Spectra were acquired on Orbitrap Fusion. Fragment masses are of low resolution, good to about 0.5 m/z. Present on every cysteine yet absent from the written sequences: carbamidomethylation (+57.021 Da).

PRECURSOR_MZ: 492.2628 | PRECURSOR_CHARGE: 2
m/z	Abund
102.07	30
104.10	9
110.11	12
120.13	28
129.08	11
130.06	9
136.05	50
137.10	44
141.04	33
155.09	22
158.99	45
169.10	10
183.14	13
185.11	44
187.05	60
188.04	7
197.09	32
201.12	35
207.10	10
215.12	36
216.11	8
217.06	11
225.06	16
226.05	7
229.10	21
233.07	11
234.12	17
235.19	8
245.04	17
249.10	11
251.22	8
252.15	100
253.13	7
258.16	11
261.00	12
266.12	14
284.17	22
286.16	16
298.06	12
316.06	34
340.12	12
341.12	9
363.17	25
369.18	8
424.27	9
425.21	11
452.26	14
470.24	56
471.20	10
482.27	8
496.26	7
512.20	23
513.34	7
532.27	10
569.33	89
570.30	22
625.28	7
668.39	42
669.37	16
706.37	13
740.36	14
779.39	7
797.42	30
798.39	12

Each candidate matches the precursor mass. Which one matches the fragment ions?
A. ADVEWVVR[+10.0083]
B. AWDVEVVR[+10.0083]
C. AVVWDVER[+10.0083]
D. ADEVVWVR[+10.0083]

D; ADEVVWVR[+10.0083].

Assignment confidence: almost certain, 99%
Ions assigned: b2-H2O 169.10 | y1 185.11 | b2 187.05 | y2-H2O 266.12 | y2 284.17 | b3-H2O 298.06 | b3 316.06 | y3-H2O 452.26 | y3 470.24 | y3 13C 471.20 | b5-H2O 496.26 | y4 569.33 | y4 13C 570.30 | y5 668.39 | y5 13C 669.37 | y6-H2O 779.39 | y6 797.42 | y6 13C 798.39